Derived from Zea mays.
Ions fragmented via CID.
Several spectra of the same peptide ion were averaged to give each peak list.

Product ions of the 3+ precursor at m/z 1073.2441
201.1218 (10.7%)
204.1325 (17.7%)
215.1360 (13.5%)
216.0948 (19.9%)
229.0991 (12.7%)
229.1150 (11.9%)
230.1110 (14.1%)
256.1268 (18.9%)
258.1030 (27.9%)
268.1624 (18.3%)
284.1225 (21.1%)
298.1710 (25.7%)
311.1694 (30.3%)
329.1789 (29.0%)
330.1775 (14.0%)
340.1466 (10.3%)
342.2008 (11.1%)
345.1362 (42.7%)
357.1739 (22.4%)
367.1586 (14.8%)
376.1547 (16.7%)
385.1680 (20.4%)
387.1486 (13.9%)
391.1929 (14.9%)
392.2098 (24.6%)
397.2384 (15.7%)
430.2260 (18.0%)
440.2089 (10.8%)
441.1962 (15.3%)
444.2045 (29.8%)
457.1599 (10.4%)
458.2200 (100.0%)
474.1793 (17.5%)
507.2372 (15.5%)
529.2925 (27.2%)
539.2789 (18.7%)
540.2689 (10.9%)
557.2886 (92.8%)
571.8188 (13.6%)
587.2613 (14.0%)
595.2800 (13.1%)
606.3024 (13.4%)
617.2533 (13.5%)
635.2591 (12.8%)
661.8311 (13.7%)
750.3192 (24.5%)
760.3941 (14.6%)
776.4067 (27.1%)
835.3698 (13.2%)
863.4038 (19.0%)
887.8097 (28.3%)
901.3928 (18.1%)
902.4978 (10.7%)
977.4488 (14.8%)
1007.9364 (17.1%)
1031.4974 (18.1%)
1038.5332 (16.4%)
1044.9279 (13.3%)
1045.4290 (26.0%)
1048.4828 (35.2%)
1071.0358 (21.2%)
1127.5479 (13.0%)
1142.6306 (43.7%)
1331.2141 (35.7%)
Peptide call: LSQEVPPTPGQPVKEPMFIPVAVGLVDSTGK (prob. 90%)
Modifications: none
Intensity explained: 52%
Stretches of unproven order: L1-S2, P6-I19, P20-V23, G24-L25, S28-T29, G30-K31
Peaks accounted for:
ion	m/z
b2	201.12
y2	204.13
internal TPG	256.13
internal PVA	268.16
b3-H2O	311.17
b3	329.18
b3 13C	330.18
internal SQE	345.14
internal QEV	357.17
y4	392.21
a4	430.23
b4-H2O	440.21
b4-NH3	441.20
internal SQEV	444.20
b4	458.22
y5	507.24
a5	529.29
b5-H2O	539.28
b5	557.29
y12²⁺	571.82
y6	606.30
y8	776.41
b19²⁺	1038.53
y12	1142.63
y26²⁺	1331.21